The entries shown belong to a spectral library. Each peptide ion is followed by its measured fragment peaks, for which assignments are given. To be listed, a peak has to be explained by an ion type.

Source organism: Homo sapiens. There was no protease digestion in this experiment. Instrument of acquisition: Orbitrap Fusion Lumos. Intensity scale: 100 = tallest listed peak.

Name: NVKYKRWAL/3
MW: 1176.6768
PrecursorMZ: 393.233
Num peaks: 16
132.102 9 y1
136.076 27 imm Y
159.091 4 imm W
186.123 21 a2
214.118 2 b2
387.557 3 prec-NH3^3
523.803 3 b8^2
542.318 3 int(KRWA)
545.319 9 y4
634.345 2 int(YKRW)
673.414 36 y5
836.476 71 y6
947.544 34 y7-NH3
964.573 100 y7
1063.639 50 y8
1177.684 6 prec
Confidence: 0.99